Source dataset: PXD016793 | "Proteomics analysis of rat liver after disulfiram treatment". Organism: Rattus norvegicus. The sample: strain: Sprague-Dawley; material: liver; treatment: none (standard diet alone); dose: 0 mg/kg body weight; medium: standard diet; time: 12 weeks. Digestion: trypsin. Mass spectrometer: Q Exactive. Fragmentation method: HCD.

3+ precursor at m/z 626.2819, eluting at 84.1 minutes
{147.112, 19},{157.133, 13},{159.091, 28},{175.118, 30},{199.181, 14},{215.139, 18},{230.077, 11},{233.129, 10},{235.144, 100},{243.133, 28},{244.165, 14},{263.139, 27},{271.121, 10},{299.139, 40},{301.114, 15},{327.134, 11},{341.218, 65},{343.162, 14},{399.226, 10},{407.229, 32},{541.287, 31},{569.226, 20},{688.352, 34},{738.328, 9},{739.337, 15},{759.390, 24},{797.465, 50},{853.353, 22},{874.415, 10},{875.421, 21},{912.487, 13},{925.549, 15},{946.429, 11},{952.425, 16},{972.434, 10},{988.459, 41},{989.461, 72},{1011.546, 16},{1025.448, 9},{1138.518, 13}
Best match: HM[Oxidation]FHVAWVDSEDPYK (0.98)
Modifications: oxidation on M2 | Theoretical neutral mass: 1875.8250 Da | Precursor mass error: -0.6 ppm | Cleavages seen: 7 of 14 | Source protein: Acetyl-CoA carboxylase 1 (Acaca, P11497) | Measured neutral mass: 1875.824 Da | Order not shown by the fragments: H1-H4, V5-A6, S10-D12, P13-Y14
Annotation: y1 at 147.112 | immonium W at 159.091 | y3 at 407.229 | b4 at 569.226 | y6 at 738.328 | b6 at 739.337 | y7 at 853.353 | y8 at 952.425 | y9 at 1138.518